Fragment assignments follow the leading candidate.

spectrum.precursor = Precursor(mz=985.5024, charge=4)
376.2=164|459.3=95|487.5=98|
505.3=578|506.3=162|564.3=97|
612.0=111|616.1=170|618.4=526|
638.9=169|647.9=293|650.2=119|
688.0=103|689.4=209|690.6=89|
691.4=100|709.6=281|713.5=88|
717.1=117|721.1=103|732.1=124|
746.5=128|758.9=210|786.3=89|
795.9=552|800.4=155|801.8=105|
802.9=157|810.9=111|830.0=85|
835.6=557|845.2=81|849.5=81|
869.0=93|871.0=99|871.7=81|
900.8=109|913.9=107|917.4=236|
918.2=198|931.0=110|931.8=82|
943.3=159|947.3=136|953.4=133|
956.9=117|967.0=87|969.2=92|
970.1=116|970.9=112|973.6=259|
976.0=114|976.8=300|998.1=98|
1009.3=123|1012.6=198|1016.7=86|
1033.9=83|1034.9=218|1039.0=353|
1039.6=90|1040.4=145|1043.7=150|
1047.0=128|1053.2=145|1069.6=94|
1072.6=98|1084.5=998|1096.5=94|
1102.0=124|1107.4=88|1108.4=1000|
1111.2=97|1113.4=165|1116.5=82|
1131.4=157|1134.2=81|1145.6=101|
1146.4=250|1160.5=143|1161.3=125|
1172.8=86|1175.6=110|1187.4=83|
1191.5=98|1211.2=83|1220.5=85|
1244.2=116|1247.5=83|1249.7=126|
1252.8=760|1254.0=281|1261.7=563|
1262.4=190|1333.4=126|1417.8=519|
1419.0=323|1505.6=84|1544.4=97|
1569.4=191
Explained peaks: y1 376.2, y2 505.3, y3 618.4, y4 689.4, y8 1191.5, y10 1417.8, y18²⁺ 1175.6, b8²⁺ 688.0, b10²⁺ 795.9, b14²⁺ 1039.0, b16²⁺ 1160.5, b17²⁺ 1211.2, b18²⁺ 1261.7, b23²⁺ 1569.4, b8-H3PO4²⁺ 638.9, b10-H3PO4²⁺ 746.5, b18-H2O²⁺ 1252.8, y2+i 506.3, y4+i 690.6
Ranked matches: {"(+229.16)-K(+229.16)LES(+79.97)PPPSTNPFLEDETTPEMEELALEK(+229.16)": "80%", "(+229.16)-K(+229.16)LESPPPS(+79.97)TNPFLEDETTPEMEELALEK(+229.16)": "15%"}
Localization is not certain.
Protein match: Vacuolar protein sorting-associated protein 53 homolog (Vps53, Q8CCB4)

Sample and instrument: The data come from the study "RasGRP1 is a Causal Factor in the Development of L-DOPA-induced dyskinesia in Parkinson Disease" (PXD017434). Derived from Mus musculus. Sample details: material: striatum; treatment: L-DOPA; extract: phosphopeptide enrichment (Fe-NTA). Protein cleavage by trypsin. Which instrument and fragmentation? Orbitrap Fusion and CID. MS2 resolution: low (0.5 m/z tolerance).